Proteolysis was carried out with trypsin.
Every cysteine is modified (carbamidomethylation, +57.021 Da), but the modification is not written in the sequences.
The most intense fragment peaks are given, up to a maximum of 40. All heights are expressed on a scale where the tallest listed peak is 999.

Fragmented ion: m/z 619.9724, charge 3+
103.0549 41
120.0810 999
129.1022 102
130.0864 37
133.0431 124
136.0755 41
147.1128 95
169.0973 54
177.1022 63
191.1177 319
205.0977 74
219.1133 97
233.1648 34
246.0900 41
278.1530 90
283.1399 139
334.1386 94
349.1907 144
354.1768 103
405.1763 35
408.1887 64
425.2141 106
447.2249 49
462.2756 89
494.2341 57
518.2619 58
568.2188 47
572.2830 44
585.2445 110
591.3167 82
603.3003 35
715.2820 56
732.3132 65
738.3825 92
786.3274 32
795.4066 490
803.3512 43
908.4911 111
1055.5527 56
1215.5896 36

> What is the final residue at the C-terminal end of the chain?
The residue is lysine (K).

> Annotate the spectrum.
- y1 +K, 147.1128
- y2 +M, 278.1530
- y3 +A, 349.1907
- y4 +I, 462.2756
- y5 +E, 591.3167
- y6 +F, 738.3825
- y7 +G, 795.4066
- y8 +L, 908.4911
- y9 +F, 1055.5527
- y10 +C, 1215.5896
- b2 +AF, 219.1133
- b6, 572.2830
- b8 +AC, 803.3512
- y1-H2O, 129.1022
- y1-NH3, 130.0864
- b8-NH3, 786.3274
- a2, 191.1177
- int PA, 169.0973
- int GF-CO, 177.1022
- int GF, 205.0977
- int PAN, 283.1399
- int GFE, 334.1386
- int PANA, 354.1768
- int PANAA, 425.2141
- int LGFE, 447.2249
- int PANAAC, 585.2445
- immonium F, 120.0810
- immonium C(cam), 133.0431

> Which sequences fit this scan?
AFPANAACFLGFEIAMK - 99%

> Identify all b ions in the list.
b2, b6 and b8.

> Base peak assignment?
m/z 120.0810 is labelled immonium F, which refers to the immonium ion of phenylalanine.

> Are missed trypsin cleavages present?
It has none.

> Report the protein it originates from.
Mitochondrial carnitine/acylcarnitine carrier protein (Slc25a20, Q9Z2Z6), residues 276 to 292.